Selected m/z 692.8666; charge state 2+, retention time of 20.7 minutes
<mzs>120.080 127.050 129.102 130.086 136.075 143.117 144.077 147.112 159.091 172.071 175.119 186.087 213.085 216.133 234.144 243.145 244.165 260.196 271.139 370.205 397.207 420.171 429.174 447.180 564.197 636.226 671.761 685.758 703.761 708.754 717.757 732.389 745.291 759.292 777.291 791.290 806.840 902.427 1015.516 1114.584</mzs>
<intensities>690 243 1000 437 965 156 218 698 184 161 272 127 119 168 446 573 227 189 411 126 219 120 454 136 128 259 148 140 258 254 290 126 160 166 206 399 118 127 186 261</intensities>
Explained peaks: 147.112: y1 | 244.165: y2 | 902.427: y8 | 1015.516: y9 | 1114.584: y10 | 172.071: b1 | 271.139: b2 | 370.205: b3 | 129.102: y1-18 | 130.086: y1-17 | 144.077: a1 | 243.145: a2 | 159.091: immonium W
Top candidate: (cam)-NVVIEQSWGAPK
Match confidence: 0.85
Modifications: carbamidomethylation on the N-terminus; Chemical formula: C62H97N17O19; Mass error: +2.9 ppm; Share of listed intensity explained: 40%; Backbone bonds with an ion: 6 of 11; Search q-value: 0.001

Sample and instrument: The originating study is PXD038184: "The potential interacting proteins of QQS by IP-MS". Source organism: Arabidopsis thaliana. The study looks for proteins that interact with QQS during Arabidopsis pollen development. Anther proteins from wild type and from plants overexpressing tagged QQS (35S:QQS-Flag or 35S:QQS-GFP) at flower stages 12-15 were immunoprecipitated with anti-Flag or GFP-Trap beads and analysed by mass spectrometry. Experimental condition: material: anthers; time: flower stage 12-15; extract: immunoprecipitate. Digestion: trypsin. Instrument used: LTQ. Fragmentation used: HCD.